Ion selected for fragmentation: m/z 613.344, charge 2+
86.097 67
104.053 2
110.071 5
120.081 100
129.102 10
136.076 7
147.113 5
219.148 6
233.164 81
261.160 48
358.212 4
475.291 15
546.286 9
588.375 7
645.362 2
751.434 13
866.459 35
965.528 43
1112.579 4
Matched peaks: immonium L/I (86.10) | immonium F (120.08) | y1-H2O (129.10) | immonium Y (136.08) | y1 (147.11) | a2 (233.16) | b2 (261.16) | y4 (475.29) | y5 (588.38) | y6 (751.43) | y7 (866.46) | y8 (965.53)
Proposed sequence: LFVDYLSQLK - 99%
Observed mass: 1224.673 Da

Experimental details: The sample was prepared from Pseudomonas putida KT2440. Conditions of this sample: strain: PaW85 (KT2440 isogenic); material: whole cells; genotype: rluA deletion; medium: M9 glucose + casamino acids; time: mid-log phase. The peptides come from proteins digested with trypsin. Data acquired on LTQ Orbitrap XL.